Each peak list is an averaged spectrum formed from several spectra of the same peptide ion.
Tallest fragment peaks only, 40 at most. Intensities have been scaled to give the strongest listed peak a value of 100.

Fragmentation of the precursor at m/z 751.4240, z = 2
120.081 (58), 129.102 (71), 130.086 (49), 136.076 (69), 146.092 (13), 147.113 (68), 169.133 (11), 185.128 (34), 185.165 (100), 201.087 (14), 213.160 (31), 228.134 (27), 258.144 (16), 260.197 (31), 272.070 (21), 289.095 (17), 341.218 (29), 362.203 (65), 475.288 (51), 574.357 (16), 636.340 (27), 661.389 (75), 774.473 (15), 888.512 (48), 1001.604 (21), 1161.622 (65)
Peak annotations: 147.11 -> y1 +K, 362.20 -> y3 +SQ, 475.29 -> y4 +L, 574.36 -> y5 +V, 661.39 -> y6 +S, 774.47 -> y7 +I, 888.51 -> y8 +N, 1001.60 -> y9 +L, 1161.62 -> y10 +C(+57.02), 213.16 -> b2 +VL, 341.22 -> b3 +Q, 129.10 -> y1-H2O, 130.09 -> y1-NH3, 258.14 -> y2-NH3, 636.34 -> y11-H2O++, 185.17 -> a2, 228.13 -> internal-LN, 289.10 -> internal-QC(+57.02)
Candidates, best first:
  VLQC(+57.02)LNISVLSQK - confident
Modified residues: carbamidomethylation on C4 | Share of listed intensity explained: 76% | Backbone bonds with an ion: 10 of 12 | From protein: Kallikrein-5 (KLK5, Q9Y337) | Position in protein: 203-215 | Order not shown by the fragments: V1-L2, S11-Q12

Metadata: The material is from Homo sapiens. The technique used to fragment the peptides was HCD.